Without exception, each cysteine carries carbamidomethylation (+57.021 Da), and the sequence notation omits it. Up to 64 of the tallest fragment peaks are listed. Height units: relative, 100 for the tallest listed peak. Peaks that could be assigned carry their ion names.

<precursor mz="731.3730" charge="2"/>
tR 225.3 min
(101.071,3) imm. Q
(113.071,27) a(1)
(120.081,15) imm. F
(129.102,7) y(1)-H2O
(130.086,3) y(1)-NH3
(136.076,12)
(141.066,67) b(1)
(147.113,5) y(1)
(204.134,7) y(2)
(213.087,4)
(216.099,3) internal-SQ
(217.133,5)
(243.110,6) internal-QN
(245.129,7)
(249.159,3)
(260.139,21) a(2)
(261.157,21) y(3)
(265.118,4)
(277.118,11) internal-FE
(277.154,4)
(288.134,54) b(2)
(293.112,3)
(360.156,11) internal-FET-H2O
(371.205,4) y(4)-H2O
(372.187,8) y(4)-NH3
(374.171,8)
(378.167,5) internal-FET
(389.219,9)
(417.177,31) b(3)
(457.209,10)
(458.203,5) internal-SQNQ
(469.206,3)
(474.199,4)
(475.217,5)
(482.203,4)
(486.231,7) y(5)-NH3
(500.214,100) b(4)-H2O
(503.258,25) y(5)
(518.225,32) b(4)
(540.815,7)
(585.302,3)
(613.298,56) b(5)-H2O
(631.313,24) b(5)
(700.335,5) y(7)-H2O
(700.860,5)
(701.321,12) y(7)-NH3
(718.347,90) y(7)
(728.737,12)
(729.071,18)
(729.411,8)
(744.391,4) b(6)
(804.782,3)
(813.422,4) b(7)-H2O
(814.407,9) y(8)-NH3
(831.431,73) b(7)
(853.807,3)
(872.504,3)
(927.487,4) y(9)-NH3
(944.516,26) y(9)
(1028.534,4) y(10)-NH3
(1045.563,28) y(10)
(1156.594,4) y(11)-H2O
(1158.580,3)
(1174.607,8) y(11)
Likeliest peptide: [Carbamyl]-PFETLLSQNQGGK
Certainty: secure
Mods: carbamylation on the N-terminus | Molecular formula: C63H100N18O22 | Calculated monoisotopic mass: 1460.7260 Da | Protein's organism: Homo sapiens | Neutral mass: 1460.731 Da

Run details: Species: Homo sapiens. The sample: material: cell line; strain: KURAMOCHI. The digest was prepared with trypsin. Peptide fragmentation: HCD.